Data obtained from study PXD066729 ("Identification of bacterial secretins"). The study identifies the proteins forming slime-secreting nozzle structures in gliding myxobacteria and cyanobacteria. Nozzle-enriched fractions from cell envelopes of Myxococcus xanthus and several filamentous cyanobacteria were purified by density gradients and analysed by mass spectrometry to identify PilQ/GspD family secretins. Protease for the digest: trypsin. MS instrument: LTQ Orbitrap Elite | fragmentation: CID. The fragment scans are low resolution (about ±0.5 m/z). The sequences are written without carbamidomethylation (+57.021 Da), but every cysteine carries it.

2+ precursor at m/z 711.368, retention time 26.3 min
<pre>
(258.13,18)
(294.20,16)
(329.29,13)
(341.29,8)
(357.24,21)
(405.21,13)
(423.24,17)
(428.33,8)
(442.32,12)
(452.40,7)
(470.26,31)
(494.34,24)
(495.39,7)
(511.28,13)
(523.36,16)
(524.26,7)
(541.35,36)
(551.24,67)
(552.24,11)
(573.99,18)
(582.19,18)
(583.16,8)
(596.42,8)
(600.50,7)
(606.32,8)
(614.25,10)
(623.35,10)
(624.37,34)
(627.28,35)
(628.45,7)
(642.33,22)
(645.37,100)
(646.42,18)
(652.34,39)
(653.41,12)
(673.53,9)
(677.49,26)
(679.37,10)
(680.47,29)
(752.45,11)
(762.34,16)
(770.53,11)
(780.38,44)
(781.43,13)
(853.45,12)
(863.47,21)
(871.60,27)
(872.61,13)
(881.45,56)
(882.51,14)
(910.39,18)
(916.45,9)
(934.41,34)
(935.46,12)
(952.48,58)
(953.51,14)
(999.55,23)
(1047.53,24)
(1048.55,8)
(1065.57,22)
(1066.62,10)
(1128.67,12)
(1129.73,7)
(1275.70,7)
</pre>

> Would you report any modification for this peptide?
Yes: oxidation on M14.

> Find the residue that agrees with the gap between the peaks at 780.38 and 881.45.
The spacing comes out at 101.07. That corresponds to threonine (T), residue mass 101.05.

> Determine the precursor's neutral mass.
(m/z − 1.00728) × 2 = 1420.721 Da.

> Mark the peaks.
y(2) +M(+15.99)K = 294.20 | y(3) +E = 423.24 | y(4) +A = 494.34 | y(5) +G = 551.24 | y(6) +T = 652.34 | y(8) +AG = 780.38 | y(9) +T = 881.45 | y(10) +A = 952.48 | y(11) +I = 1065.57 | b(3) +SAV = 258.13 | b(4) +V = 357.24 | b(5) +I = 470.26 | b(6) +A = 541.35 | b(7) +T = 642.33 | b(9) +AG = 770.53 | b(10) +T = 871.60 | b(12) +GA = 999.55 | b(13) +E = 1128.67 | b(14) +M(+15.99) = 1275.70 | y(3)-H2O = 405.21 | y(8)-H2O = 762.34 | y(11)-H2O = 1047.53 | b(5)-H2O = 452.40 | b(6)-H2O = 523.36 | b(7)-H2O = 624.37 | b(9)-H2O = 752.45 | b(10)-H2O = 853.45 | a(4) = 329.29 | a(5) = 442.32 | y(4) isotope = 495.39 | b(6)-H2O isotope = 524.26 | y(5) isotope = 552.24 | y(6) isotope = 653.41 | y(8) isotope = 781.43 | b(10) isotope = 872.61 | y(9) isotope = 882.51 | y(10) isotope = 953.51 | y(11) isotope = 1066.62 | b(13) isotope = 1129.73

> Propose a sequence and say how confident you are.
SAVVIATAGTGAEM(+15.99)K [very strong]

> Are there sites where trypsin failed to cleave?
Zero missed sites.

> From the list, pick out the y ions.
y2, y3, y4, y5, y6, y8, y9, y10 and y11.

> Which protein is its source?
Lipoprotein (MXAN_2710, Q1D8U6, Myxococcus xanthus), residues 121 to 135.